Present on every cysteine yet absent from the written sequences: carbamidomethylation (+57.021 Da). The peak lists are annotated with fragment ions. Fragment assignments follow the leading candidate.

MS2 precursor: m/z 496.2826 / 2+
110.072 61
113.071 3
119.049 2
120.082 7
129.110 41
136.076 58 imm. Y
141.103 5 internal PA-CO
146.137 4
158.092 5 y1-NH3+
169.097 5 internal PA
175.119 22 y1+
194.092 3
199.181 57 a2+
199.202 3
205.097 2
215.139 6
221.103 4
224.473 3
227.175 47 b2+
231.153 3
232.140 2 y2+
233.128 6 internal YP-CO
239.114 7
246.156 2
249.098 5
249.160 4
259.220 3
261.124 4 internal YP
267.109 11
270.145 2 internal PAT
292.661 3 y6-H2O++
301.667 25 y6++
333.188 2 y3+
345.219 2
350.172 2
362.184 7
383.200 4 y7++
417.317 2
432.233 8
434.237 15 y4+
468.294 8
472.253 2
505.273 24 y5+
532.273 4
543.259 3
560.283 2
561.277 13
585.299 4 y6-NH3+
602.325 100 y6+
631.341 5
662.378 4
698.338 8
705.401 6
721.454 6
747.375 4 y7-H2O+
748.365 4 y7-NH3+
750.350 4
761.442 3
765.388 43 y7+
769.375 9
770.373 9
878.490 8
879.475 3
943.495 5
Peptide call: ILYPATTGR (high, 99%)
PTMs: none; Calculated mass: 990.5498 Da; Species: Homo sapiens

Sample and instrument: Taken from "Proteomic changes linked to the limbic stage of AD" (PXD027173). This sample is of Homo sapiens origin. Recorded for this sample: material: brain tissue, entorhinal cortex; clinical group: Alzheimer's disease (Braak stage III-IV); extract: NAS-d3 chemical acetylation, unenriched peptides (global proteome and acetylome). Proteins were digested with trypsin. Precursors were fragmented using HCD; instrument: Q Exactive HF.